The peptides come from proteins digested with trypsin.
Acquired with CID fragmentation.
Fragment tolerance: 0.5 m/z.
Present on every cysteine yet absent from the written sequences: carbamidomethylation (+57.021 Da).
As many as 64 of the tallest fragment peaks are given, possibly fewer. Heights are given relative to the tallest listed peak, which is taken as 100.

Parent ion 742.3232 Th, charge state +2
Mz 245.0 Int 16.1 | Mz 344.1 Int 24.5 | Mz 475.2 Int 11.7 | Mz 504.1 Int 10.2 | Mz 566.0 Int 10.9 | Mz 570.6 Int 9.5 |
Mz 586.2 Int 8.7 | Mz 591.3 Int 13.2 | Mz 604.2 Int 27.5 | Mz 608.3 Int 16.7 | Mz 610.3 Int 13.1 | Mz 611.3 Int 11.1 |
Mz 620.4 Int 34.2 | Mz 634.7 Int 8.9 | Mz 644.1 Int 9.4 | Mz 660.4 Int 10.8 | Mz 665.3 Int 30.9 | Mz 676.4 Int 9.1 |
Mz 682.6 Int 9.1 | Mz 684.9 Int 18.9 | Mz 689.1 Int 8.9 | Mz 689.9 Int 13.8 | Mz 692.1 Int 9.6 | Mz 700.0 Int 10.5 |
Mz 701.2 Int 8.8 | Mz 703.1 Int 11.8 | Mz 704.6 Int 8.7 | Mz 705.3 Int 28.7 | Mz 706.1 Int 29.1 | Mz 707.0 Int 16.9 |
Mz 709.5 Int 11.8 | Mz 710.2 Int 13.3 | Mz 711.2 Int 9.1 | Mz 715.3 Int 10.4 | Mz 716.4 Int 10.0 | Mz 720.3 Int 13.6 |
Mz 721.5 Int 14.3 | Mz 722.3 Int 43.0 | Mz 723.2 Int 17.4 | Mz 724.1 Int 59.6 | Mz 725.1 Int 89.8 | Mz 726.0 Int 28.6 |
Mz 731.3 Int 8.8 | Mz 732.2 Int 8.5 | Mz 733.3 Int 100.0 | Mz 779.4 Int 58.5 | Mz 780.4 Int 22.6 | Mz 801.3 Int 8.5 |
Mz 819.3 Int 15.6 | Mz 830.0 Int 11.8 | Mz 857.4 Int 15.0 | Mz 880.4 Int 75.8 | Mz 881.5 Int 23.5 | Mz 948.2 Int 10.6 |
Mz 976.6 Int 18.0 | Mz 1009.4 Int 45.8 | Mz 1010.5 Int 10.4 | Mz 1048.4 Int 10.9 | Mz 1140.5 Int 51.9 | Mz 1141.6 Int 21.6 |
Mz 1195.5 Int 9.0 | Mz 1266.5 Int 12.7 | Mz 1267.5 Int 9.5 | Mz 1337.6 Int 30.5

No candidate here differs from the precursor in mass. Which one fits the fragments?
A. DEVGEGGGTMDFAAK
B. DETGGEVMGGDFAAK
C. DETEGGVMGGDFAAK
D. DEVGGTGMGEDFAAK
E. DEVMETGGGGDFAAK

Answer: E

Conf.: almost certain, 99%
Marked peaks: 608.3 [y6], 665.3 [y7 +G], 722.3 [y8 +G], 779.4 [y9 +G], 880.4 [y10 +T], 1009.4 [y11 +E], 1140.5 [y12 +M], 620.4 [y13^2 +V], 684.9 [y14^2 +E], 245.0 [b2 +DE], 344.1 [b3 +V], 475.2 [b4 +M], 604.2 [b5 +E], 705.3 [b6 +T], 819.3 [b8 +GG], 1048.4 [b11 +GGD], 1195.5 [b12 +F], 1266.5 [b13 +A], 1337.6 [b14 +A], 591.3 [y6-17], 586.2 [b5-18], 801.3 [b8-18], 733.3 [precursor-18^2], 723.2 [y8 isotope], 780.4 [y9 isotope], 881.5 [y10 isotope], 1010.5 [y11 isotope], 1141.6 [y12 isotope], 1267.5 [b13 isotope]